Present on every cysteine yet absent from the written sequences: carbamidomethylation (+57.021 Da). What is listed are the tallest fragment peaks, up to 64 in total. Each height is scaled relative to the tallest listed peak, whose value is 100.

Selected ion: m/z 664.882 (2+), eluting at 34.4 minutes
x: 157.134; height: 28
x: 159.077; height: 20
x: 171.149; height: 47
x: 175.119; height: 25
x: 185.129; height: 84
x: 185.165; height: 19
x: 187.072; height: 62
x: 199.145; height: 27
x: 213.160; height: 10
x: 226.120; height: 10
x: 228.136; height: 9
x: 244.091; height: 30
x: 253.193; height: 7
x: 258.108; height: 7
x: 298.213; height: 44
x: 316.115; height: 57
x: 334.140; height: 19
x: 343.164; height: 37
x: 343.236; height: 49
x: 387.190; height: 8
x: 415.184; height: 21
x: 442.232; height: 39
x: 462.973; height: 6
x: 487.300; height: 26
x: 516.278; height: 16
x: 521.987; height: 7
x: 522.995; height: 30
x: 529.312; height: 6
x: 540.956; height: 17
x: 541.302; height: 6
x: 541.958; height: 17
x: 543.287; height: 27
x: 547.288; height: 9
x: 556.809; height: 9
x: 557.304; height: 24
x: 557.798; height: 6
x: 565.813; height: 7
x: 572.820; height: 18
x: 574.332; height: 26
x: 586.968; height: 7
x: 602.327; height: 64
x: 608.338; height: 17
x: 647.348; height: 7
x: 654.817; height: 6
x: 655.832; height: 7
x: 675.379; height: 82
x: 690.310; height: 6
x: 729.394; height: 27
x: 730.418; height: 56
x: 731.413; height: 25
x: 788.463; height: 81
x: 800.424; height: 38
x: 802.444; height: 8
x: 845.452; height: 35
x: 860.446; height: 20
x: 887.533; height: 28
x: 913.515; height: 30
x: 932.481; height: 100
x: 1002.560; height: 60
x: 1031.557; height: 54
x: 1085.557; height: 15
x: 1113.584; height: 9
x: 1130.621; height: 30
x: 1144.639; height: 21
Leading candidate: IAIVSDKPQTTR (confidence 99%)
Modified residues: none | Molecular formula: C57H101N17O19 | Monoisotopic mass: 1327.7460 Da | Explained intensity: 32% | Bond coverage: 8 of 11 | From protein: GTPase Era (era, A0ABM8RD60) | Location: 28-39
Identified fragments: {"a2": 157.134, "y1": 175.119, "b2": 185.129, "b3": 298.213, "y9++": 516.278, "y10++": 572.820, "y5": 602.327, "y11++": 608.338, "y6": 730.418, "y7": 845.452, "y8": 932.481, "y9": 1031.557, "y10": 1144.639}

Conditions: The material is from Nitrospira marina Nb-295. Conditions of this sample: strain: Nb-295; material: cells. For digestion, trypsin was used. The instrument was Q Exactive.